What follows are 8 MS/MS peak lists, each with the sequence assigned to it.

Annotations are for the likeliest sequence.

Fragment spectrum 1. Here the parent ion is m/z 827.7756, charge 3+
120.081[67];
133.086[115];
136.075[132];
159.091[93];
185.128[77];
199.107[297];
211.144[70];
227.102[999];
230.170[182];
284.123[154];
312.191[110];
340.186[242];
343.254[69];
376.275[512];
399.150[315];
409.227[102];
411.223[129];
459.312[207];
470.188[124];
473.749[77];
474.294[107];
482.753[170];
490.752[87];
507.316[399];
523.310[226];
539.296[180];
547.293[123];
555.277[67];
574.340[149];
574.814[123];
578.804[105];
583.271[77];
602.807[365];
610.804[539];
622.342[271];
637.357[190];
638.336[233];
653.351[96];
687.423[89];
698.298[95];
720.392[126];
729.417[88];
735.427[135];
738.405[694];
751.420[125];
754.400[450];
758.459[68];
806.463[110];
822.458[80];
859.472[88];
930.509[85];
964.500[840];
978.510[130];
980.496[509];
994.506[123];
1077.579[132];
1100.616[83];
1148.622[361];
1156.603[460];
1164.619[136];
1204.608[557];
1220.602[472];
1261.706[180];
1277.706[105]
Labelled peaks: immonium Y = 136.08 | intact tag = 230.17 | internal-PEG = 284.12 | internal-PEI = 340.19 | y1 = 376.28 | internal-PEGD = 399.15 | internal-PEIA = 411.22 | y2-CH4SO = 459.31 | internal-PEGDA = 470.19 | b2 = 474.29 | y2 = 523.31 | y3-CH4SO = 574.34 | y9-CH4SO 2+ = 578.80 | internal-PEGDAL = 583.27 | y9 2+ = 610.80 | b3 = 637.36 | y3 = 638.34 | y4-CH4SO = 687.42 | b4-H2O = 720.39 | b4 = 738.41 | y4 = 751.42 | y5-CH4SO = 758.46 | y5 = 822.46 | y7-CH4SO = 930.51 | b6 = 964.50 | y7 = 994.51 | b7 = 1077.58 | b8 = 1148.62 | y9-CH4SO = 1156.60 | y9 = 1220.60 | b9 = 1261.71
Leading candidate: (+229.16)-MIYTPEIALPEGDALDM(+15.99)K(+229.16), 95%; (+229.16)-MIYTPEIALP(+15.99)EGDALDMK(+229.16), 5%
Cleavages seen: 13 of 17

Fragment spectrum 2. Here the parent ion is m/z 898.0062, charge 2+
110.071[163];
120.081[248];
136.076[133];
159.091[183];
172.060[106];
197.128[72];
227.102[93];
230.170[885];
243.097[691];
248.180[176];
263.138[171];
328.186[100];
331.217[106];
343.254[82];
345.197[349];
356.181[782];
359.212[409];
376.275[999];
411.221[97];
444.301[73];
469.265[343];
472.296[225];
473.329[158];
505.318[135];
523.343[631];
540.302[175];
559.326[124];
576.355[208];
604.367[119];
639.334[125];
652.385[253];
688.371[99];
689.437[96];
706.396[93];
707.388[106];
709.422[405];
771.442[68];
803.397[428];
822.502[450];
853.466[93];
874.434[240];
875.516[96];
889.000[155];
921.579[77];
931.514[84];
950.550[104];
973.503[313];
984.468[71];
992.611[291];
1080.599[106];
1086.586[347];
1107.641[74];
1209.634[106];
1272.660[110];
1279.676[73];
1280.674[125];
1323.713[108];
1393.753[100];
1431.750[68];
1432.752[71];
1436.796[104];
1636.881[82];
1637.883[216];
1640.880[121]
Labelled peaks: immonium F = 120.08 | immonium W = 159.09 | intact tag = 230.17 | a1 = 331.22 | b1 = 359.21 | y1 = 376.28 | a2 = 444.30 | b2 = 472.30 | y2 = 523.34 | b3 = 559.33 | b4 = 688.37 | y3 = 709.42 | b5 = 803.40 | y4 = 822.50 | b6 = 874.43 | precursor-H2O 2+ = 889.00 | y5 = 921.58 | b7 = 973.50 | y6 = 992.61 | b8 = 1086.59 | y7 = 1107.64 | b9 = 1272.66 | y9 = 1323.71 | y10 = 1436.80
Leading candidate: (+229.16)-ELSQ(+0.98)DAVLWFK(+229.16), 99%
Cleavages seen: 10 of 10
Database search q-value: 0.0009

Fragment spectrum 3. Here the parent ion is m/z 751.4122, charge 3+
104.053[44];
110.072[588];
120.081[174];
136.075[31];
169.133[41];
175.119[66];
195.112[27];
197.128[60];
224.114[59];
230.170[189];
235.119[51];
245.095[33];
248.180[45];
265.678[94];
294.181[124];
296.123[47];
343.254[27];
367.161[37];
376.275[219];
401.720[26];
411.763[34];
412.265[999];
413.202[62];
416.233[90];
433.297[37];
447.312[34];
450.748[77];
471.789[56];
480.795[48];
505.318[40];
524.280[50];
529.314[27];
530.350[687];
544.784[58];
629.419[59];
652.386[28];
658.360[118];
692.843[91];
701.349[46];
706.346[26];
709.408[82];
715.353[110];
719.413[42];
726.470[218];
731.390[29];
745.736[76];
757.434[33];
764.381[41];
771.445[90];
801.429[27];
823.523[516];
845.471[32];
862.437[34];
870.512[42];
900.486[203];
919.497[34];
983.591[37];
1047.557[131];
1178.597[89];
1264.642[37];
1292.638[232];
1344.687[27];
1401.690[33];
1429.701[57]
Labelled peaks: immonium M = 104.05 | immonium H = 110.07 | immonium F = 120.08 | internal-PV-CO = 169.13 | internal-PP = 195.11 | internal-PV = 197.13 | intact tag = 230.17 | internal-HP = 235.12 | y3 2+ = 265.68 | internal-PPV = 294.18 | y1 = 376.28 | y6 2+ = 412.27 | b2 = 416.23 | y2 = 433.30 | y7 2+ = 480.80 | b3 = 529.31 | y3 = 530.35 | y4 = 629.42 | b4 = 658.36 | b10-H2O 2+ = 706.35 | b10 2+ = 715.35 | y5 = 726.47 | precursor-NH3 3+ = 745.74 | b5 = 771.45 | y6 = 823.52 | b6 = 900.49 | b7 = 1047.56 | b8 = 1178.60 | a9 = 1264.64 | b9 = 1292.64 | b10 = 1429.70
Leading candidate: (+229.16)-ADLEIEFMNHPPVPGK(+229.16), 99%
Cleavages seen: 14 of 15
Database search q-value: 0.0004

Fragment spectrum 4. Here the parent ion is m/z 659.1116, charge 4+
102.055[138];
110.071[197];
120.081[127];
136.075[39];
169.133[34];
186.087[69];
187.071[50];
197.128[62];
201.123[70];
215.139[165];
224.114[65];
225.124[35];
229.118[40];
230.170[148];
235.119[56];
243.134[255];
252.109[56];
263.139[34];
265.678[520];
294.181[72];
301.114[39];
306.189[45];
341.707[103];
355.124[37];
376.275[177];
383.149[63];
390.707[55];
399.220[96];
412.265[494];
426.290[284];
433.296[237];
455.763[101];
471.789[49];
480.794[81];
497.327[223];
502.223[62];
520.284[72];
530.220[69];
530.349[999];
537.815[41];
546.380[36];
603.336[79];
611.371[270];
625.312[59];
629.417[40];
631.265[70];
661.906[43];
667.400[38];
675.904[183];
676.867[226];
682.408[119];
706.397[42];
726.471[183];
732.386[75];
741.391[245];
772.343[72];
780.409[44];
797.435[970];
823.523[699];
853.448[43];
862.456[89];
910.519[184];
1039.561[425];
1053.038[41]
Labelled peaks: immonium E = 102.06 | immonium H = 110.07 | immonium F = 120.08 | internal-PV-CO = 169.13 | internal-AN = 186.09 | internal-AD = 187.07 | internal-PV = 197.13 | internal-DL-CO = 201.12 | internal-LE-CO = 215.14 | internal-NH-CO = 224.11 | internal-LE-H2O = 225.12 | internal-DL = 229.12 | intact tag = 230.17 | internal-HP = 235.12 | internal-LE = 243.13 | internal-NH = 252.11 | y3 2+ = 265.68 | internal-PPV = 294.18 | internal-NAD = 301.11 | y1 = 376.28 | internal-MNH = 383.15 | y6 2+ = 412.27 | b2 = 426.29 | y2 = 433.30 | y7 2+ = 480.79 | b3 = 497.33 | internal-FMNH = 530.22 | y3 = 530.35 | y8 2+ = 537.82 | y9 2+ = 603.34 | b4 = 611.37 | y4 = 629.42 | y10 2+ = 676.87 | b5 = 682.41 | y5 = 726.47 | y11-H2O 2+ = 732.39 | y11 2+ = 741.39 | b6-NH3 = 780.41 | b6 = 797.44 | y6 = 823.52 | y13-H2O 2+ = 853.45 | y13 2+ = 862.46 | b7 = 910.52 | b8 = 1039.56
Leading candidate: (+229.16)-PVANADLEIEFMNHPPVPGK(+229.16), 99%
Cleavages seen: 18 of 19
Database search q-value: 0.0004

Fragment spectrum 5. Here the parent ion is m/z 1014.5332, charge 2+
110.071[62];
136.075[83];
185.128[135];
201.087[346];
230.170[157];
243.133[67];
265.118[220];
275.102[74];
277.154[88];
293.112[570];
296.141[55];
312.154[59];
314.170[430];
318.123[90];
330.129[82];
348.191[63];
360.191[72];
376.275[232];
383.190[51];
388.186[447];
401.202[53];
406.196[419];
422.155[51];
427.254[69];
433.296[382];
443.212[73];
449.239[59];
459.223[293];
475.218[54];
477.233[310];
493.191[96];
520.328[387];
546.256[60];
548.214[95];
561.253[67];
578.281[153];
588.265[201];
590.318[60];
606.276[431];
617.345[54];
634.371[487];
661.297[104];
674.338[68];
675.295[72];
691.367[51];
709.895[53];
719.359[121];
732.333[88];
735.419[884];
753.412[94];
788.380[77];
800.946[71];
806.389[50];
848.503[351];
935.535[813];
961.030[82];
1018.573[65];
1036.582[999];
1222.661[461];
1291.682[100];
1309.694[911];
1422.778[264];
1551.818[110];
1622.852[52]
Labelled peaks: immonium Y = 136.08 | internal-LA = 185.13 | internal-AE = 201.09 | intact tag = 230.17 | internal-EI = 243.13 | a2 = 265.12 | b2-H2O = 275.10 | internal-YL = 277.15 | b2 = 293.11 | internal-LAE = 314.17 | internal-YLA = 348.19 | y1 = 376.28 | b3-H2O = 388.19 | internal-AEIS = 401.20 | b3 = 406.20 | internal-LAEI = 427.25 | y2 = 433.30 | a4 = 449.24 | b4-H2O = 459.22 | b4 = 477.23 | y3 = 520.33 | a5 = 578.28 | b5-H2O = 588.27 | b5 = 606.28 | y4-NH3 = 617.35 | y4 = 634.37 | a6 = 691.37 | b6 = 719.36 | y5 = 735.42 | b7-H2O = 788.38 | b7 = 806.39 | y6 = 848.50 | y7 = 935.54 | y8-H2O = 1018.57 | y8 = 1036.58 | y9 = 1222.66 | y10-H2O = 1291.68 | y10 = 1309.69 | y11 = 1422.78 | y12 = 1551.82 | y13 = 1622.85
Leading candidate: EYLAEISWTSLTNSGK(+229.16), 99%
Cleavages seen: 14 of 15
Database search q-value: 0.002

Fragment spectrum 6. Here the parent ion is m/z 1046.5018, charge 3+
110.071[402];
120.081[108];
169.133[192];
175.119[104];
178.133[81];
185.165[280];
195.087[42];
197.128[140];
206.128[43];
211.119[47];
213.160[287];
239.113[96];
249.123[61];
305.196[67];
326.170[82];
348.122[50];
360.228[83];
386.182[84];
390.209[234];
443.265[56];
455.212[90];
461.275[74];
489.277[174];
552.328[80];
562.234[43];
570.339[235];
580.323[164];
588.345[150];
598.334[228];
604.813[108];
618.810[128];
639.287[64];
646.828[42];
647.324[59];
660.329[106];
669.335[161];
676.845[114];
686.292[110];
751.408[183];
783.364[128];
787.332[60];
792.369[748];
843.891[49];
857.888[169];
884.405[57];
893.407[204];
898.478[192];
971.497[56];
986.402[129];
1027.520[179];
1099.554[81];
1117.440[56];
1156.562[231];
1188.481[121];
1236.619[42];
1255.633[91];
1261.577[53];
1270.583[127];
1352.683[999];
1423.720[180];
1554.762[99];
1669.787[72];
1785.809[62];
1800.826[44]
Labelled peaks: immonium H = 110.07 | immonium F = 120.08 | internal-PV-CO = 169.13 | y1 = 175.12 | a2 = 185.17 | internal-GH = 195.09 | internal-PV = 197.13 | internal-TH-CO = 211.12 | b2 = 213.16 | internal-TH = 239.11 | internal-FT = 249.12 | internal-PVE = 326.17 | internal-TMD = 348.12 | b3 = 360.23 | internal-FTH = 386.18 | y3 = 390.21 | b4-H2O = 443.27 | internal-PVEE = 455.21 | b4 = 461.28 | y4 = 489.28 | y5-H2O = 570.34 | b5-H2O = 580.32 | y5 = 588.35 | b5 = 598.33 | b11 2+ = 618.81 | internal-PFEAGH = 639.29 | b12-H2O 2+ = 660.33 | b12 2+ = 669.34 | y11 2+ = 676.85 | y6 = 751.41 | b14-H2O 2+ = 783.36 | b14 2+ = 792.37 | b15 2+ = 857.89 | b16-H2O 2+ = 884.41 | b16 2+ = 893.41 | y7 = 898.48 | b8 = 971.50 | y8 = 1027.52 | b10 = 1099.55 | y9 = 1156.56 | b11 = 1236.62 | y10 = 1255.63 | y22-H2O 2+ = 1261.58 | y22 2+ = 1270.58 | y11 = 1352.68 | y12 = 1423.72 | y13 = 1554.76 | y14 = 1669.79 | b16 = 1785.81 | y15 = 1800.83
Leading candidate: LVFTHPFEAGHTMDMAPVEEFYVVSQR, 99%
Cleavages seen: 21 of 26
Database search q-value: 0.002

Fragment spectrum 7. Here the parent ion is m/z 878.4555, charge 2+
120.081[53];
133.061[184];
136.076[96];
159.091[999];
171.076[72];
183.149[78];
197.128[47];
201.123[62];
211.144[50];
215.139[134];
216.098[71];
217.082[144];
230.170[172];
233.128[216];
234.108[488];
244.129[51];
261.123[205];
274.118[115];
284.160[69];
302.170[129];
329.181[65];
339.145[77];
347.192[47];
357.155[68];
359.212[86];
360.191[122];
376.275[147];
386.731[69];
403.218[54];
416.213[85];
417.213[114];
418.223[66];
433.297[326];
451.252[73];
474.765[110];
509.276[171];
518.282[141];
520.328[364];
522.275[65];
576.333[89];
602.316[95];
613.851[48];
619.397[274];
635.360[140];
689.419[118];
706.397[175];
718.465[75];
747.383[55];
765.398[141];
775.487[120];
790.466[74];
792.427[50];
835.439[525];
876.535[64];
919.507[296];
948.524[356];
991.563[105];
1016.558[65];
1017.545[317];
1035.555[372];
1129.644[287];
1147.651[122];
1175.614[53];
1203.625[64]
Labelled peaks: y1 = 133.06 | immonium Y = 136.08 | immonium W = 159.09 | internal-LT-H2O = 197.13 | internal-IS = 201.12 | internal-LT = 215.14 | y2-H2O = 216.10 | y2-NH3 = 217.08 | intact tag = 230.17 | y2 = 234.11 | internal-SW = 274.12 | internal-TSL-H2O = 284.16 | internal-TSL = 302.17 | y3-H2O = 329.18 | y3 = 347.19 | b1 = 359.21 | internal-TSLT = 403.22 | y4-H2O = 416.21 | b2 = 522.28 | b3 = 635.36 | b4 = 706.40 | b5 = 835.44 | b6 = 948.52 | b7-H2O = 1017.55 | b7 = 1035.56 | b8-H2O = 1203.63
Leading candidate: (+229.16)-EYLAEISWTSLTN, 99%
Cleavages seen: 10 of 12
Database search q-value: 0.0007

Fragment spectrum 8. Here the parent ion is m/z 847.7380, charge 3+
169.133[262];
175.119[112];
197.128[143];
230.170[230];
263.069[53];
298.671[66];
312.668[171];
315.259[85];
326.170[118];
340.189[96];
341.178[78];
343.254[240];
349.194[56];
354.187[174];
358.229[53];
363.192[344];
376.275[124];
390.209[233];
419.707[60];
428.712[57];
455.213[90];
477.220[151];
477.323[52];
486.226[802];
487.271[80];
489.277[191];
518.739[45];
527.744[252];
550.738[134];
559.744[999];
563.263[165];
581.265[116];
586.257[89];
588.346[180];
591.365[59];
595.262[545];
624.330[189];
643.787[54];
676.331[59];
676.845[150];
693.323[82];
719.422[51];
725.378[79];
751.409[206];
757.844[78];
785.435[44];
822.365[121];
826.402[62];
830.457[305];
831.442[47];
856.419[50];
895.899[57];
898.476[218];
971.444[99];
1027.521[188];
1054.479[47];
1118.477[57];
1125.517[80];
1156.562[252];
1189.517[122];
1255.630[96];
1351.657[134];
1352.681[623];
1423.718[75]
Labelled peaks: internal-PV-CO = 169.13 | y1 = 175.12 | internal-PV = 197.13 | intact tag = 230.17 | internal-DM(+15.99) = 263.07 | b4 2+ = 312.67 | internal-PVE = 326.17 | b5-H2O 2+ = 354.19 | b5 2+ = 363.19 | y3 = 390.21 | b6-H2O 2+ = 419.71 | b6 2+ = 428.71 | internal-PVEE = 455.21 | b7-H2O 2+ = 477.22 | b7 2+ = 486.23 | b3 = 487.27 | y4 = 489.28 | b8-H2O 2+ = 550.74 | b8 2+ = 559.74 | b9-H2O 2+ = 586.26 | y5 = 588.35 | b9 2+ = 595.26 | b4 = 624.33 | b10 2+ = 643.79 | y11 2+ = 676.85 | b11 2+ = 693.32 | b5 = 725.38 | y6 = 751.41 | b12 2+ = 757.84 | b13 2+ = 822.37 | precursor-CH4SO 3+ = 826.40 | b6 = 856.42 | b14 2+ = 895.90 | y7 = 898.48 | b7 = 971.44 | y8 = 1027.52 | b8-CH4SO = 1054.48 | b8 = 1118.48 | b9-CH4SO = 1125.52 | y9 = 1156.56 | b9 = 1189.52 | y10 = 1255.63 | y11 = 1352.68 | y12 = 1423.72
Leading candidate: (+229.16)-EAGHTMDM(+15.99)APVEEFYVVSQR, 99%
Cleavages seen: 16 of 19
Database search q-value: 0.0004

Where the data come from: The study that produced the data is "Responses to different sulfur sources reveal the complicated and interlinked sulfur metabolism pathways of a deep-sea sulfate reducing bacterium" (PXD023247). Organism of origin: Oceanidesulfovibrio marinus. enzyme=trypsin. How were the spectra acquired? On Q Exactive Plus, using HCD.